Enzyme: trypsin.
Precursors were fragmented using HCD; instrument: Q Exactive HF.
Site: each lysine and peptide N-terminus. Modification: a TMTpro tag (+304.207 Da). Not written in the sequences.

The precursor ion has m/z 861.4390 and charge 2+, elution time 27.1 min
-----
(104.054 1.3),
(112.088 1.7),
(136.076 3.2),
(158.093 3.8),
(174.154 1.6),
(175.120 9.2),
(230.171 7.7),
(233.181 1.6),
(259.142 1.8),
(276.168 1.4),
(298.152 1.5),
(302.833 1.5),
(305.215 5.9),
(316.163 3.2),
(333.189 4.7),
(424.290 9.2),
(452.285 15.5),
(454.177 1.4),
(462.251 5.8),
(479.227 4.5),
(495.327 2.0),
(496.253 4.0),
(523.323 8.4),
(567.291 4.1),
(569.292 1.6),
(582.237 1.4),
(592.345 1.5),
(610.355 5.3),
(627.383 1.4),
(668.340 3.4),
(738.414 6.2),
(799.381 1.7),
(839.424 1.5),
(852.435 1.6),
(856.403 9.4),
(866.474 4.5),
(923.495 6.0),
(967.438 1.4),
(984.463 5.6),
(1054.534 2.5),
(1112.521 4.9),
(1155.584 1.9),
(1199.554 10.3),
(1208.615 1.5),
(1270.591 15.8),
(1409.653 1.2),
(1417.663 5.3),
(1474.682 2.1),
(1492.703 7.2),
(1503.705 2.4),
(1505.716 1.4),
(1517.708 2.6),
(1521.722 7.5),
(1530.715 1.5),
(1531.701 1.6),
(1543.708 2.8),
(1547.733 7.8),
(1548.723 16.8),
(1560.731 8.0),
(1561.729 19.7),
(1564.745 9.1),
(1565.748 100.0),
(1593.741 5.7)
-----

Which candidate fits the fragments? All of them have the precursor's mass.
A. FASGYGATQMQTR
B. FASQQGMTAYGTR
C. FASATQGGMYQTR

Choose B, FASQQGMTAYGTR. Matched b and y ion counts: 9 for A, 20 for B and 11 for C.

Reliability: confident, 99%
Ions assigned: 175.120: y1, 276.168: y2, 333.189: y3, 496.253: y4, 567.291: y5, 668.340: y6, 799.381: y7, 856.403: y8, 984.463: y9, 1112.521: y10, 1199.554: y11, 1270.591: y12, 452.285: b1, 523.323: b2, 610.355: b3, 738.414: b4, 866.474: b5, 923.495: b6, 1054.534: b7, 1155.584: b8, 158.093: y1-NH3, 259.142: y2-NH3, 316.163: y3-NH3, 479.227: y4-NH3, 967.438: y9-NH3, 592.345: b3-H2O, 1208.615: b9-H2O, 424.290: a1, 495.327: a2, 852.435: precursor-H2O++, 104.054: imm M, 112.088: imm R-NH3, 136.076: imm Y, 305.215: whole tag